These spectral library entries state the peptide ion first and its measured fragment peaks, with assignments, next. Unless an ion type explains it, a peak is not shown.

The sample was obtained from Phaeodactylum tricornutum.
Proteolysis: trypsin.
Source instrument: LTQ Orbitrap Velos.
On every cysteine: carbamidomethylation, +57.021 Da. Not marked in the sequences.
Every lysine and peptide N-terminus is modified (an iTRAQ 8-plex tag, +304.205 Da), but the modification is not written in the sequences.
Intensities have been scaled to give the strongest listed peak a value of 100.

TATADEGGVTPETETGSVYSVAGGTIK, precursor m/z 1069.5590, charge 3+
227.103 / 7% int. PE, 310.138 / 8% int. TPE-H2O, 328.150 / 10% int. TPE
406.257 / 6% b(1), 451.313 / 28% y(1), 457.193 / 10% int. PETE
477.295 / 5% b(2), 558.241 / 8% int. PETET, 564.400 / 12% y(2)
649.376 / 5% b(4), 665.449 / 5% y(3), 722.468 / 13% y(4)
764.408 / 13% b(5), 779.488 / 47% y(5), 850.525 / 50% y(6)
893.445 / 11% b(6), 949.593 / 11% y(7), 950.474 / 7% b(7)
1007.488 / 15% b(8), 1036.624 / 22% y(8), 1078.563 / 5% a(9)
1106.560 / 43% b(9), 1189.594 / 18% b(10)-H2O, 1199.687 / 32% y(9)
1207.606 / 100% b(10), 1433.700 / 10% b(12), 1534.753 / 4% b(13)
Match confidence: high

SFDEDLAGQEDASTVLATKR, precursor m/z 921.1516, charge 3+
175.119 / 42% y(1), 305.210 / 22% tag ion, 392.242 / 34% b(1)
590.371 / 17% y(8)++, 625.889 / 53% y(9)++, 654.337 / 50% b(3)
708.463 / 24% y(3), 779.499 / 46% y(4), 783.377 / 21% b(4)
840.463 / 40% y(13)++, 875.985 / 21% y(14)++, 892.587 / 67% y(5)
898.407 / 100% b(5), 915.148 / 48% precursor-H2O+++, 932.522 / 32% y(15)++
991.657 / 26% y(6), 1011.493 / 65% b(6), 1054.561 / 29% y(17)++
1082.527 / 75% b(7), 1092.701 / 31% y(7), 1139.555 / 27% b(8)
1179.736 / 39% y(8), 1250.770 / 22% y(9), 1365.797 / 24% y(10)
1494.847 / 19% y(11), 1511.675 / 19% b(11)
Match confidence: high

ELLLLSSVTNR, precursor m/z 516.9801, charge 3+
175.119 / 22% y(1), 305.210 / 12% tag ion, 390.209 / 17% y(3)
434.253 / 39% b(1), 489.279 / 12% y(4), 519.346 / 8% a(2)
547.336 / 87% b(2), 576.310 / 27% y(5), 632.428 / 10% a(3)
645.334 / 8% y(6)-H2O, 660.420 / 100% b(3), 663.342 / 97% y(6)
758.418 / 9% y(7)-H2O, 773.504 / 46% b(4), 776.426 / 50% y(7)
889.509 / 17% y(8)
Match confidence: high